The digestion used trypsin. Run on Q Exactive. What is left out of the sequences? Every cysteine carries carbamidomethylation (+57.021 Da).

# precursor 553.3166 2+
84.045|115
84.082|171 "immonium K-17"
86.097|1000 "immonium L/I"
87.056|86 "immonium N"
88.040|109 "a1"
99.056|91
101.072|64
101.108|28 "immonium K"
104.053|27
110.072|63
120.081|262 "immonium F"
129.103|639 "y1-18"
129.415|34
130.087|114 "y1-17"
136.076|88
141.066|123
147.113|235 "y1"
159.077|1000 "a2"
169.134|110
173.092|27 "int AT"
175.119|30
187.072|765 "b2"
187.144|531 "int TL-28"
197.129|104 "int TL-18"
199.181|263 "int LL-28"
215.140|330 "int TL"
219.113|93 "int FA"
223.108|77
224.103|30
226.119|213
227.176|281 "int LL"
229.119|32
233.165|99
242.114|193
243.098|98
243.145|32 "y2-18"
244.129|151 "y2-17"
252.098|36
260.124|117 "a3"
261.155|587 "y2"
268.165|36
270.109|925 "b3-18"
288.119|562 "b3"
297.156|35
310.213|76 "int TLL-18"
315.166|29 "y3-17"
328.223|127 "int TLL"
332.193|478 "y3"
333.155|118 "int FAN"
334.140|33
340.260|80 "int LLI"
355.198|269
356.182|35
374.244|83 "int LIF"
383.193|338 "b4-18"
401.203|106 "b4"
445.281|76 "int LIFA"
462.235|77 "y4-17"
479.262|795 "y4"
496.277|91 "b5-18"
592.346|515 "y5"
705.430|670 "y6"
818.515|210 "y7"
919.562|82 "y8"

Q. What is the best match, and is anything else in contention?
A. DATLLIFANK
Estimated probability: 99%
Runners-up: none close